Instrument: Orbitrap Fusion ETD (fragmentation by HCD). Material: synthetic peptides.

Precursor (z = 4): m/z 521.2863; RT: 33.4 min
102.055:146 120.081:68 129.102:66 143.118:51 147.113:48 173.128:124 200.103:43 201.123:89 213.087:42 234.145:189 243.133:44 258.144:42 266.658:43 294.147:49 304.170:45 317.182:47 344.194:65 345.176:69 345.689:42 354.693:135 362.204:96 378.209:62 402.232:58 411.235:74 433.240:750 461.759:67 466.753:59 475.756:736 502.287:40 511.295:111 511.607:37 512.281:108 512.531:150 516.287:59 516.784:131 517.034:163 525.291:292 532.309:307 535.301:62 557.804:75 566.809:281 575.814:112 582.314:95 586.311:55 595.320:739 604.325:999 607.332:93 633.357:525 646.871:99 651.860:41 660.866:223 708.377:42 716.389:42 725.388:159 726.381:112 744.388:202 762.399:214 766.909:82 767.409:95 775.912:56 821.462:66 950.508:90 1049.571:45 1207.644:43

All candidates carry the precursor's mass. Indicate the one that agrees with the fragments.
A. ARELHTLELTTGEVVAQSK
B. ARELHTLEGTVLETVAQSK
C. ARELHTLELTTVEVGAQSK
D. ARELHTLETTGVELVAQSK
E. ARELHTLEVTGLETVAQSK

Candidate E: ARELHTLEVTGLETVAQSK. Totals of matched b and y ions: 18 for A, 23 for B, 15 for C, 17 for D and 27 for E.

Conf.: 0.99
Labelled peaks: 102.055 -> imm E, 129.102 -> y1-18, 147.113 -> y1, 173.128 -> internal-VT-28, 200.103 -> internal-AQ, 201.123 -> internal-VT, 234.145 -> y2, 243.133 -> internal-EL, 258.144 -> y5-17^2+, 266.658 -> y5^2+, 304.170 -> b5^2+, 317.182 -> y6^2+, 344.194 -> y3-18, 345.176 -> y3-17, 345.689 -> b6-18^2+, 354.693 -> b6^2+, 362.204 -> y3, 402.232 -> b7-18^2+, 411.235 -> b7^2+, 433.240 -> y4, 466.753 -> y9^2+, 475.756 -> b8^2+, 516.287 -> b9-18^2+, 516.784 -> parent-18^4+, 517.034 -> parent-17^4+, 525.291 -> b9^2+, 532.309 -> y5, 557.804 -> y11-18^2+, 566.809 -> y11^2+, 575.814 -> b10^2+, 595.320 -> b11-18^2+, 604.325 -> b11^2+, 607.332 -> b5, 633.357 -> y6, 651.860 -> b12-18^2+, 660.866 -> b12^2+, 708.377 -> b6, 716.389 -> b13-18^2+, 725.388 -> b13^2+, 744.388 -> y7-18, 762.399 -> y7, 766.909 -> b14-18^2+, 767.409 -> b14-18^2+ isotope, 775.912 -> b14^2+, 821.462 -> b7, 950.508 -> b8, 1049.571 -> b9, 1207.644 -> b11